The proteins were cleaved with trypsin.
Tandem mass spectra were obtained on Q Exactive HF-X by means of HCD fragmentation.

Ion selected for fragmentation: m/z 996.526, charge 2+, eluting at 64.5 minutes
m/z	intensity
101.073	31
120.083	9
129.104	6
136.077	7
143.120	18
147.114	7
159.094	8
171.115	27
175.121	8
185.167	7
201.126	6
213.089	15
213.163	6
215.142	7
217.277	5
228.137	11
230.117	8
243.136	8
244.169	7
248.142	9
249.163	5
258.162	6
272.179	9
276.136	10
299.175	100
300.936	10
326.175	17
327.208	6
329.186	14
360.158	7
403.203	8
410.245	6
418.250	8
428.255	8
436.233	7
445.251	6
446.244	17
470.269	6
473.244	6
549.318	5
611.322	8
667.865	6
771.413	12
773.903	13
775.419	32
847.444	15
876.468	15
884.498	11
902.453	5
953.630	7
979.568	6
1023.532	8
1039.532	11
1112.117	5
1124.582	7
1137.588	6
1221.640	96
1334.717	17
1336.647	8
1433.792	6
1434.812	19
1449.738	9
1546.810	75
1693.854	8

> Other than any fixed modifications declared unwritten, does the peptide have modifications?
No.

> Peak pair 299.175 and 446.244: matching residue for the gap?
Gap 147.069: phenylalanine (F), residue mass 147.068.

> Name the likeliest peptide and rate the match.
AVQFPDLPTFTPELFNR
Reliability: near certain, 99%

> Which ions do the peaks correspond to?
175.121,y1
436.233,y3
549.318,y4
775.419,y6
876.468,y7
1023.532,y8
1124.582,y9
1221.640,y10
611.322,y10++
1334.717,y11
667.865,y11++
1449.738,y12
1546.810,y13
773.903,y13++
1693.854,y14
847.444,y14++
171.115,b2
299.175,b3
446.244,b4
771.413,b7
902.453,y15-H2O++
143.120,a2
418.250,a4
213.089,PD internal
215.142,EL-CO internal
228.137,VQ internal
243.136,EL internal
248.142,QF-CO internal
276.136,QF internal
326.175,PDL internal
360.158,FPD internal
473.244,FPDL internal
101.073,Imm-Q
120.083,Imm-F

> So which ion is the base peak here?
The peak at m/z 299.175 belongs to b3, i.e. the first 3 residues (AVQ), charge 1+.

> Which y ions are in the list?
y1, y3, y4, y6, y7, y8, y9, y10, y11, y12, y13 and y14.

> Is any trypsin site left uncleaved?
Zero.

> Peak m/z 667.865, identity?
m/z 667.865 is due to y11++, that is, the last 11 residues (LPTFTPELFNR), charge 2+.